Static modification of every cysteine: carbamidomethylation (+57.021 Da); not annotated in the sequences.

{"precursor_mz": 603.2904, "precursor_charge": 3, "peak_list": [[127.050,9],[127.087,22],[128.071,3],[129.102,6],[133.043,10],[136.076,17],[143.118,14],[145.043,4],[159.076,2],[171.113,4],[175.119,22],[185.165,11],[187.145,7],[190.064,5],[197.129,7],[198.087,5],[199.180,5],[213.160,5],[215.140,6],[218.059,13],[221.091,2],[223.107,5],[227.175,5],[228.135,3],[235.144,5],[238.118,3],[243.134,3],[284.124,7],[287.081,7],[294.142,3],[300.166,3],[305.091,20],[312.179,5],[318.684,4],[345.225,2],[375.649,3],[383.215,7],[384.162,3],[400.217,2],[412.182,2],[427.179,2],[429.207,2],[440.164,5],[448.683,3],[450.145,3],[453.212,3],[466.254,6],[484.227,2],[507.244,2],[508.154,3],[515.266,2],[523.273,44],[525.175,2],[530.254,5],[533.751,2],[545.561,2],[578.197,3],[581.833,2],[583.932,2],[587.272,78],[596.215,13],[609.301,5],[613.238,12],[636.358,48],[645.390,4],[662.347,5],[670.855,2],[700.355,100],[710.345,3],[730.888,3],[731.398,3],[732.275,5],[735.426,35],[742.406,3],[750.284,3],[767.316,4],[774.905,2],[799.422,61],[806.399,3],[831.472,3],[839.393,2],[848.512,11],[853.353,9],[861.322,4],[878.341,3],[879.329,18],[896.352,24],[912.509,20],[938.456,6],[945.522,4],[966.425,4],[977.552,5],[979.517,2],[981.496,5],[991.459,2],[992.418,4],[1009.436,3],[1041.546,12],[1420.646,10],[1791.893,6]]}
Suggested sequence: CGSYGAK(+43.01)EIVIGM(+15.99)AHR (fairly confident)
Molecular formula: C75H122N24O24S2; Precursor error: -0.6 ppm; Bond coverage: 14 of 15; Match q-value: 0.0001; Order not fixed by the main ion series: C1-G2
Fragment matches: 700.355 -> y6, 587.272 -> y5, 799.422 -> y7, 636.358 -> y6-CH4SO, 523.273 -> y5-CH4SO, 735.426 -> y7-CH4SO, 896.352 -> b8, 175.119 -> y1, 912.509 -> y8, 305.091 -> b3, 879.329 -> b8-NH3, 136.076 -> imm(Y), 143.118 -> int. IG-CO, 218.059 -> b2, 596.215 -> b6, 1041.546 -> y9, 185.165 -> int. IV-CO, 848.512 -> y8-CH4SO, 133.043 -> a1, 287.081 -> b3-H2O, 383.215 -> y3, 215.140 -> int. EI-CO, 466.254 -> y4-CH4SO, 213.160 -> int. IV, 312.179 -> y2, 530.254 -> y4, 440.164 -> b8-NH3²⁺, 190.064 -> a2, 977.552 -> y9-CH4SO, 662.347 -> y12-NH3²⁺, 992.418 -> b9-NH3, 767.316 -> b7, 171.113 -> int. IG, 448.683 -> b8²⁺, 243.134 -> int. EI, 578.197 -> b6-H2O, 450.145 -> b4-H2O, 375.649 -> b7-NH3²⁺, 384.162 -> b7²⁺, 294.142 -> y5²⁺, 300.166 -> int. GAK(+43.01), 750.284 -> b7-NH3, 878.341 -> b8-H2O, 1009.436 -> b9, 670.855 -> y12²⁺, 400.217 -> y7²⁺, 221.091 -> int. YG, 429.207 -> int. GAK(+43.01)E, 525.175 -> b5

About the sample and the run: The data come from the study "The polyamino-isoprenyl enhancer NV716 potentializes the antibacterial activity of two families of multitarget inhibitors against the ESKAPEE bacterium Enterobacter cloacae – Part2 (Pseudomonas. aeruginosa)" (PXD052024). Sample source (organism): Pseudomonas aeruginosa BWHPSA046. Proteolytic enzyme: trypsin. Which instrument? Q Exactive Plus. Where isotope peaks gave a fragment's charge, it was converted to its singly charged m/z.